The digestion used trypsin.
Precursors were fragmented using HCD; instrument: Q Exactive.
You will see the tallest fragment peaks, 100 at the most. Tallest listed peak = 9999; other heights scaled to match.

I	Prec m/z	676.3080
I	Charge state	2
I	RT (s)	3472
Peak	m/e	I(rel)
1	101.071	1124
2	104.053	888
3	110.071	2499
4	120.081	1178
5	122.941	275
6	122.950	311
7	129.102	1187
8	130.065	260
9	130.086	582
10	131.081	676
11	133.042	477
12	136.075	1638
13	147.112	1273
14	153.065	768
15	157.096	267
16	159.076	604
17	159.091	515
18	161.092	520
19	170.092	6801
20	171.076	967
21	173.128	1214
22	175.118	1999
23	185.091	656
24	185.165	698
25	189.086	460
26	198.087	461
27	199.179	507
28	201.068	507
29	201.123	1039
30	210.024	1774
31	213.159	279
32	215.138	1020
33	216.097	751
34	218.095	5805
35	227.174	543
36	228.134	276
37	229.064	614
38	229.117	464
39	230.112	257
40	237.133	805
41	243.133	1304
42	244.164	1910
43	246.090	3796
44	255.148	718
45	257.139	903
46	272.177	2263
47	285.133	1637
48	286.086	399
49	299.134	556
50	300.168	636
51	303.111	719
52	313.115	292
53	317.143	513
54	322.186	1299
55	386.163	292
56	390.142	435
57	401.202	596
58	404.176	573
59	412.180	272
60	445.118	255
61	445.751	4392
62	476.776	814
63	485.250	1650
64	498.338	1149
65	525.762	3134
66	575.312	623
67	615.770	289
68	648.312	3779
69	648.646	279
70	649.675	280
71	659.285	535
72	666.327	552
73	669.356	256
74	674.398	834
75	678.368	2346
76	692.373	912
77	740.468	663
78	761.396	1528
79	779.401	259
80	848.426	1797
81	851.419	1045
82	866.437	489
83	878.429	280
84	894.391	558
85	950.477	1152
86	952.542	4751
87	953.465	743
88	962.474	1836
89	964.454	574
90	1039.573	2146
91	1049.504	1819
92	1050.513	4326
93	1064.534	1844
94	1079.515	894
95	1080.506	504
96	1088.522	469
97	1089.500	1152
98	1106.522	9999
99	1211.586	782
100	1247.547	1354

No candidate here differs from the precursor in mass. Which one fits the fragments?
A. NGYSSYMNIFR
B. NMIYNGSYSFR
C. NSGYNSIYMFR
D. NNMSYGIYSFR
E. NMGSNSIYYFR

It is E, NMGSNSIYYFR. Match counts for b and y ions: 2 for A, 4 for B, 2 for C, 2 for D and 12 for E.

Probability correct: 99%
Fragment assignments: y9 at 1106.522, a2 at 218.095, b2 at 246.090, y4 at 648.312, y1 at 175.118, y7 at 962.474, y8 at 1049.504, y6 at 848.426, y3 at 485.250, Imm-Y at 136.075, y5 at 761.396, y2 at 322.186, Imm-F at 120.081, y9-NH3 at 1089.500, Imm-M at 104.053, b3 at 303.111, b2-NH3 at 229.064, y9-H2O at 1088.522, b4 at 390.142, b3-NH3 at 286.086